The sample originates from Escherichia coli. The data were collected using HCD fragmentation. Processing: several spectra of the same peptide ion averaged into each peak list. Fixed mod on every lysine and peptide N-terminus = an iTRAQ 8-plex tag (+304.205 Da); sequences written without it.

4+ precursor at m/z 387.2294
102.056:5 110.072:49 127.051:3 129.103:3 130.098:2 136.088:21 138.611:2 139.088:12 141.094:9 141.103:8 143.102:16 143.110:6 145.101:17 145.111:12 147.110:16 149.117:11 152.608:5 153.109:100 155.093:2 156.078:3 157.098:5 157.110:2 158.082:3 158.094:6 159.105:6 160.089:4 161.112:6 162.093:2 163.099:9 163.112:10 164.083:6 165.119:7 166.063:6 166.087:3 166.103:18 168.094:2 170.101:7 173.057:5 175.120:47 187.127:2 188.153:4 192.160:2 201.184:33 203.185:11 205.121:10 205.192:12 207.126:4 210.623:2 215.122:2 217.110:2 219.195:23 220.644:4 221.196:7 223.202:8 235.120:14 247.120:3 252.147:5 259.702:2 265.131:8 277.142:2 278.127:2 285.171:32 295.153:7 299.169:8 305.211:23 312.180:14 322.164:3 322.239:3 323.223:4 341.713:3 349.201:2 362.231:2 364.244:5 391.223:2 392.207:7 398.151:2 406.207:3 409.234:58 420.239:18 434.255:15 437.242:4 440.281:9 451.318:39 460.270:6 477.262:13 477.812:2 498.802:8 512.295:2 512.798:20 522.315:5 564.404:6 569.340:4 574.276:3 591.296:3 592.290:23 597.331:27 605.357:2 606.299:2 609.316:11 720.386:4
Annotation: 175.120 is y1+ | 312.180 is y2+ | 409.234 is y3+ | 205.121 is y3++ | 522.315 is y4+ | 477.812 is y5++ | 420.239 is b1+ | 477.262 is b2+ | 592.290 is b3+ | 512.798 is b4++ | 569.340 is b5++ | 157.110 is y1-H2O+ | 158.094 is y1-NH3+ | 295.153 is y2-NH3+ | 391.223 is y3-H2O+ | 392.207 is y3-NH3+ | 574.276 is b3-H2O+ | 605.357 is internal GDK | 110.072 is imm H | 305.211 is cleaved tag
Best match: DGDKLPHR
Estimated confidence: 0.99
Molecular formula: C53[13C]14H112N20[15N]2O19
Theoretical neutral mass: 1544.8884 Da
Cleavages seen: 7 of 7
Taxon: Escherichia coli
Residues whose order the peaks leave open: none